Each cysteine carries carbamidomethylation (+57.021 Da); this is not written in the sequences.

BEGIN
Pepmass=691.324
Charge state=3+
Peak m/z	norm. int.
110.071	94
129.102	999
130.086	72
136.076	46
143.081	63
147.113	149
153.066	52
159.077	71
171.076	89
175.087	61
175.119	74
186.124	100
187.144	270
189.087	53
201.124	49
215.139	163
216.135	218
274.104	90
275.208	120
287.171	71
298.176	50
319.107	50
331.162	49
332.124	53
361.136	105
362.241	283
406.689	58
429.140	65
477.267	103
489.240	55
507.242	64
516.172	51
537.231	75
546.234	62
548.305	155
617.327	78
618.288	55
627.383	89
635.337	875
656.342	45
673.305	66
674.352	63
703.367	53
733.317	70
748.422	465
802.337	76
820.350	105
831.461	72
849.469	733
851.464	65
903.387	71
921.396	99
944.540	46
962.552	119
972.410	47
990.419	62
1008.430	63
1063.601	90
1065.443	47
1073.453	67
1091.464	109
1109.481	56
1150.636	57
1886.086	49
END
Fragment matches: none made
Peptide call: none found

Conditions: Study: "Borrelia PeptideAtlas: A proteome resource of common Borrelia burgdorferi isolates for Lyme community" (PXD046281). Sample: Borreliella burgdorferi. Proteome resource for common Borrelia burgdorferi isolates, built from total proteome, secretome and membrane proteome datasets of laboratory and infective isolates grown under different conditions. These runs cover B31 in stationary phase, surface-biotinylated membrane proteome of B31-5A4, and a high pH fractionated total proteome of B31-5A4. Recorded for this sample: run type: fraction series; strain: B31-5A4; extract: total proteome, high pH reversed-phase fractionation; fraction: fraction 1.